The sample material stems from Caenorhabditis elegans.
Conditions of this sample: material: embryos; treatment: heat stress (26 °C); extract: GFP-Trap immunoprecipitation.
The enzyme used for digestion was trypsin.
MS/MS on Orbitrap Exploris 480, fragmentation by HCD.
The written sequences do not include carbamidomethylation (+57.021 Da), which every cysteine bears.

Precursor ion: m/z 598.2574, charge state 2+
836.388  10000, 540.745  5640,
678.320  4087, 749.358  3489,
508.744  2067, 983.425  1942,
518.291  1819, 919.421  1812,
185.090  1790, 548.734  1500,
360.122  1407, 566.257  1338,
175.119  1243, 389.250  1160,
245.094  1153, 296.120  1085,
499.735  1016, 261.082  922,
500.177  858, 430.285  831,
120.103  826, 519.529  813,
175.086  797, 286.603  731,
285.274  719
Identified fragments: 175.119 y1 +R; 389.250 y3 +LT; 518.291 y4 +E; 678.320 y5 +C; 749.358 y6 +A; 836.388 y7 +S; 983.425 y8 +M(ox); 540.745 y9(2+) +P; 360.122 b3 +DPM(ox); 919.421 y8-CH4SO; 508.744 y9-CH4SO(2+); 500.177 b5-H2O; 185.090 a2; 566.257 p-CH4SO(2+); 245.094 int. PM(ox)
Best hit: DPM(ox)SACELTR
How sure: 0.99
Calculated mass: 1194.5009 Da | Mass error: -0.6 ppm | Explained intensity: 81% | Backbone bonds with an ion: 8 of 9 | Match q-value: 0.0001 | Taxon: Caenorhabditis elegans | Residues the ladder does not order: L8-T9